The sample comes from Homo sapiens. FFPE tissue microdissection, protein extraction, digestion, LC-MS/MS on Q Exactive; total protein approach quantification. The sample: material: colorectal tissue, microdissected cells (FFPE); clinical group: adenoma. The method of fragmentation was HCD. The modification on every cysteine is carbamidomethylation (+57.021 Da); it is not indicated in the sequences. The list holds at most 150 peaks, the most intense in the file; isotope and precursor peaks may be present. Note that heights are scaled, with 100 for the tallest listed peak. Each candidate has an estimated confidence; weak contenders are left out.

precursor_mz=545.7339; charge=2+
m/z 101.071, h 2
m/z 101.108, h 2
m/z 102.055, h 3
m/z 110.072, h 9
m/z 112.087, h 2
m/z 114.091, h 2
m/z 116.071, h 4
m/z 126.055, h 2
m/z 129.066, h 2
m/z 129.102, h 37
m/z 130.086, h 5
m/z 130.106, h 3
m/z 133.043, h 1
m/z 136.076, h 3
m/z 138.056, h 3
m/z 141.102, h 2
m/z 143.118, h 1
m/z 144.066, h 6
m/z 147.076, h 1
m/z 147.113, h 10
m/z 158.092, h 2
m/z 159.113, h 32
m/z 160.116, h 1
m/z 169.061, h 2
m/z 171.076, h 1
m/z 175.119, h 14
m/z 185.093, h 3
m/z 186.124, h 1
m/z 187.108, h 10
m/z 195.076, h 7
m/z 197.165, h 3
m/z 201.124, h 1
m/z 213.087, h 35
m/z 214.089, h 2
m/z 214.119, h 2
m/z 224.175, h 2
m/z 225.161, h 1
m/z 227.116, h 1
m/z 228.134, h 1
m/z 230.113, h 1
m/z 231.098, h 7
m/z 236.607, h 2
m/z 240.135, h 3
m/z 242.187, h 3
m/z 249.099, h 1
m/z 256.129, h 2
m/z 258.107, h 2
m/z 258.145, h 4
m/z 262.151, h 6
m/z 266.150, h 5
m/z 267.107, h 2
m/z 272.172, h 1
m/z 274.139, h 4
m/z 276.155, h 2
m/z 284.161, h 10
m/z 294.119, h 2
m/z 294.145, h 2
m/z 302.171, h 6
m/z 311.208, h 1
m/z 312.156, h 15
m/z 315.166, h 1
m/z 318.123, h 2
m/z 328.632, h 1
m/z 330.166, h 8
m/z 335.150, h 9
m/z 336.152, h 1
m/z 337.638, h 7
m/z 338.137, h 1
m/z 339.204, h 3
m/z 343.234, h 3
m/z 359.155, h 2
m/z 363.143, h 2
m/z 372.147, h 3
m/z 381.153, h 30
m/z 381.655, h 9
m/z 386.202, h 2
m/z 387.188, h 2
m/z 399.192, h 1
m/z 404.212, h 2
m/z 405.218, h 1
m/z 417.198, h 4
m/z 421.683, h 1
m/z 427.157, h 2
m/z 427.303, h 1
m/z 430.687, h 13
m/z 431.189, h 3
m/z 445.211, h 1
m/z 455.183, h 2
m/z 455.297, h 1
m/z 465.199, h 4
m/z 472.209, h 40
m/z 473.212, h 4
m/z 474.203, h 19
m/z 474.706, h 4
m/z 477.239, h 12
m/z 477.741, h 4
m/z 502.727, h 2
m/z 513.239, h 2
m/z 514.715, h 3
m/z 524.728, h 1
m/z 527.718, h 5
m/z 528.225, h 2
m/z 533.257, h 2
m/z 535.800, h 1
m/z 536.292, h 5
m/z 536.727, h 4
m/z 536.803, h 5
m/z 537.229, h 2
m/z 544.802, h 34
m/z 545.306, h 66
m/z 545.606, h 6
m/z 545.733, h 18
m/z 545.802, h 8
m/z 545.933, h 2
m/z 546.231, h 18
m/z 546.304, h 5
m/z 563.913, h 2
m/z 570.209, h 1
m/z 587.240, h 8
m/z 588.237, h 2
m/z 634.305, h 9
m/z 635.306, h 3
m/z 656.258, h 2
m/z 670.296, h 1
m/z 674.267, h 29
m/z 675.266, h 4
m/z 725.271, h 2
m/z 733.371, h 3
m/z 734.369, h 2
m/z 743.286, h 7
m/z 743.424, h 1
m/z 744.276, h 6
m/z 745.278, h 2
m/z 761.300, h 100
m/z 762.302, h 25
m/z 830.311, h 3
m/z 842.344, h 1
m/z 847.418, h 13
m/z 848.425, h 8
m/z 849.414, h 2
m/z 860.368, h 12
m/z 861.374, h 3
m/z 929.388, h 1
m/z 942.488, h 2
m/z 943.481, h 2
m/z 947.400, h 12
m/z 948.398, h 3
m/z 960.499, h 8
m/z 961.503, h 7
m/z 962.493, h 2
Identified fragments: 175.119 [y1 +R], 335.150 [y2 +C], 472.209 [y3 +H], 587.240 [y4 +D], 294.119 [y4++], 674.267 [y5 +S], 337.638 [y5++], 761.300 [y6 +S], 381.153 [y6++], 860.368 [y7 +V], 430.687 [y7++], 947.400 [y8 +S], 474.203 [y8++], 144.066 [b1 +[Acetyl]-T], 231.098 [b2 +S], 330.166 [b3 +V], 417.198 [b4 +S], 158.092 [y1-NH3], 318.123 [y2-NH3], 455.183 [y3-NH3], 570.209 [y4-NH3], 656.258 [y5-H2O], 328.632 [y5-H2O++], 743.286 [y6-H2O], 744.276 [y6-NH3], 372.147 [y6-H2O++], 421.683 [y7-H2O++], 929.388 [y8-H2O], 465.199 [y8-H2O++], 213.087 [b2-H2O], 312.156 [b3-H2O], 399.192 [b4-H2O], 116.071 [a1], 302.171 [a3], 536.727 [p-H2O++], 545.733 [p++], 159.113 [internal-SV-CO], 187.108 [internal-SV], 256.129 [internal-SVS-H2O], 274.139 [internal-SVS], 427.157 [internal-SSDH], 110.072 [immonium H], 112.087 [immonium R-NH3], 133.043 [immonium C(cam)], 160.116 [internal-SV-CO 13C], 214.089 [b2-H2O 13C], 336.152 [y2 13C], 338.137 [y5++ 13C], 381.655 [y6++ 13C], 431.189 [y7++ 13C], 473.212 [y3 13C], 474.706 [y8++ 13C], 537.229 [p-H2O++ 13C], 546.231 [p++ 13C], 675.266 [y5 13C], 745.278 [y6-NH3 13C], 762.302 [y6 13C], 861.374 [y7 13C], 948.398 [y8 13C]
ID: [Acetyl]-TSVSSDHCR, probability 99%
Elemental formula: C41H67N15O18S | Calculated mass: 1089.4509 Da | Backbone bonds with an ion: 8 of 8 | Organism: Homo sapiens | Neutral mass: 1089.453 Da